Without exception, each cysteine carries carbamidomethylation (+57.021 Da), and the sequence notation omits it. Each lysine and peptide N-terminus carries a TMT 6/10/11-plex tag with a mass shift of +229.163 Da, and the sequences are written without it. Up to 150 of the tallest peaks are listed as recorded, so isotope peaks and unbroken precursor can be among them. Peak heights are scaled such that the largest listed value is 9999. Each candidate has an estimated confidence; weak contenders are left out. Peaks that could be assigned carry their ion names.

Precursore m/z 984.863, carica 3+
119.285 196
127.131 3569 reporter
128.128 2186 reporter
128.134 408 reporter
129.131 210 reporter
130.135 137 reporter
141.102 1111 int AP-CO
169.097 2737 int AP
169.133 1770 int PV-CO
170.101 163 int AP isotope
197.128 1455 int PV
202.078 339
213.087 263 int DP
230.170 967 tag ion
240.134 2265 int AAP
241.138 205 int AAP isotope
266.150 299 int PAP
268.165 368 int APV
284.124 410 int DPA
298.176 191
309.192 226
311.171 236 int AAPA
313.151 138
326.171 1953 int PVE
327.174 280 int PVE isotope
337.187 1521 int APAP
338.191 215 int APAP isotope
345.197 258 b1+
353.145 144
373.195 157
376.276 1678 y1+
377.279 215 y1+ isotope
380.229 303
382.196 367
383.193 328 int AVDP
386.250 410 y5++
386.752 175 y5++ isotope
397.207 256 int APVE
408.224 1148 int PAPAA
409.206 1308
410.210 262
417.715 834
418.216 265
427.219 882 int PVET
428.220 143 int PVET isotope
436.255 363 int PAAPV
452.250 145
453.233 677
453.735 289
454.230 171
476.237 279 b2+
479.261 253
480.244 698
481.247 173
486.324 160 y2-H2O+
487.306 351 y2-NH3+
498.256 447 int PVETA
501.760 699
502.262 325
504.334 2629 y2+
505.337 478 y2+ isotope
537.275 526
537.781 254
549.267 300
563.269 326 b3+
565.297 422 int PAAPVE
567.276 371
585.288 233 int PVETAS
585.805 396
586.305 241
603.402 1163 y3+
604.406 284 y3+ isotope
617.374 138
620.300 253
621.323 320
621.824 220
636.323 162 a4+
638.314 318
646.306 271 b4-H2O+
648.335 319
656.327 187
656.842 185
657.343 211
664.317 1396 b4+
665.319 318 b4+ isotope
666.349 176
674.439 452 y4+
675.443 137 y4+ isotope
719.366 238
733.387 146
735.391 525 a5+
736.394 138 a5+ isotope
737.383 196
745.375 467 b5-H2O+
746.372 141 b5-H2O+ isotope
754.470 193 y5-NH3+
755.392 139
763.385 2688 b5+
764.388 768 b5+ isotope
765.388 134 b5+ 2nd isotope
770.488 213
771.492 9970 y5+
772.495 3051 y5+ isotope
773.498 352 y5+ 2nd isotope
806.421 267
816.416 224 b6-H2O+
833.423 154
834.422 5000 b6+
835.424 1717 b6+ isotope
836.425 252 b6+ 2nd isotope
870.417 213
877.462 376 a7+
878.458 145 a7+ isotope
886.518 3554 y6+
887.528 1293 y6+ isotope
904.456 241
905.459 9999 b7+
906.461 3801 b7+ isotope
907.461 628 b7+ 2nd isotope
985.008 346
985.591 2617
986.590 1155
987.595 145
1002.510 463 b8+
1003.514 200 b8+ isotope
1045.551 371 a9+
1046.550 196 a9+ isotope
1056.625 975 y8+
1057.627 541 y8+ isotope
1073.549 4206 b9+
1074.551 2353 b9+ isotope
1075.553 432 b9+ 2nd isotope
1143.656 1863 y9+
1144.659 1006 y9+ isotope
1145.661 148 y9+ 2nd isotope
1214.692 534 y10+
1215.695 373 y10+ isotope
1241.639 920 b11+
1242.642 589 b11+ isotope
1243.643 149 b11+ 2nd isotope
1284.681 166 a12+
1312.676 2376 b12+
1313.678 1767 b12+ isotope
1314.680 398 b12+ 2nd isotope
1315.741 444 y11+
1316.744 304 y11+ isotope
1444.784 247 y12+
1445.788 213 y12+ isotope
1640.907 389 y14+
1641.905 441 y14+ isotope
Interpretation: DMSTVAAPAPAAPVETASAVDPAVQK (prob. 0.99)
Chemical formula: C123[13C]8H216N30[15N]2O42S | Matched intensity: 85% | Backbone bonds with an ion: 22 of 25 | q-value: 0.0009 | Precursor neutral mass: 2951.567 Da | Termini: one end was not made by the enzyme | Stretches of unproven order: P10-A11, P13-V14, A19-V20

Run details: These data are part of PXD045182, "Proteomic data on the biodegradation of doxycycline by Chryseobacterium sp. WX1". Origin (species): Chryseobacterium sp. P567. Digestion of the proteins employed trypsin. Fragmentation was carried out by HCD, with Orbitrap Exploris 480 as the instrument.